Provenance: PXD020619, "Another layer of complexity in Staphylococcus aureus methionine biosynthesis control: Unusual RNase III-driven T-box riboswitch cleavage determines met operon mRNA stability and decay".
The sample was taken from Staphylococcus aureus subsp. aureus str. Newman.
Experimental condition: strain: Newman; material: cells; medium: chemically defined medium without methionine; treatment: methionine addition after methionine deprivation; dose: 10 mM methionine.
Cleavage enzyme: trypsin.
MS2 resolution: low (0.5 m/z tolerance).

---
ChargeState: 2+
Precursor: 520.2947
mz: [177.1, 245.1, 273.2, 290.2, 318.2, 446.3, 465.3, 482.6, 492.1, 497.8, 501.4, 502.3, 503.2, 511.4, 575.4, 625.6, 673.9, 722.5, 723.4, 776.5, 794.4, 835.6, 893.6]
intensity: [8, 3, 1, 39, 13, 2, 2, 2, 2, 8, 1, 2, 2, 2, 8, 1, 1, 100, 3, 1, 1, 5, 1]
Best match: [Carbamidomethyl]-FLFETVVK (85%)
Modifications: carbamidomethylation on the N-terminus; Error: -0.1 ppm; Explained intensity: 88%; Bond coverage: 5 of 7; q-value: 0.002; Taxon: Staphylococcus aureus
Annotation:
- 177.1: a1
- 290.2: a2
- 318.2: b2
- 446.3: y4
- 465.3: b3
- 511.4: precursor-H2O++
- 575.4: y5
- 722.5: y6
- 723.4: y6 M+1
- 794.4: b6
- 835.6: y7